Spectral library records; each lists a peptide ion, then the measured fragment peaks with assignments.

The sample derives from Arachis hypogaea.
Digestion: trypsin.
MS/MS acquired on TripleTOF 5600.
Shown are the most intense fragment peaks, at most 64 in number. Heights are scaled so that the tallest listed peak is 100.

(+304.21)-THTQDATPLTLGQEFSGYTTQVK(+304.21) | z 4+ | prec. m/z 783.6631
136.081 52
141.101 13
143.106 18
145.107 19
147.114 14
183.153 26
186.092 24
187.148 12
201.188 49
203.190 15
205.196 13
211.148 25
215.144 14
219.197 31
221.197 13
230.117 13
241.085 14
262.152 35
294.184 69
298.109 13
305.215 19
312.195 36
315.136 16
388.245 16
406.258 17 b1
451.316 85 y1
451.334 25
543.316 30 b2
550.369 26
550.386 49 y2
644.353 15
676.835 14
676.847 16
676.864 28 b10-H2O^2
677.349 19 b10-NH3^2
678.443 15 y3
779.474 35
869.440 19 b5-H2O
880.509 21
880.537 24 y5
880.559 15
887.404 12
887.426 19
887.458 59 b5
887.461 17
958.472 23
958.484 36 b6
958.499 16
1015.503 17
1015.515 16
1041.491 34
1041.519 100 b7-H2O
1042.554 13
1059.483 30
1059.517 66
1059.536 52 b7
1059.551 45
1112.528 14
1112.561 21
1187.656 16 y8
1269.646 13
1269.651 23
1269.693 22
1334.670 14
Conf.: very strong, 99%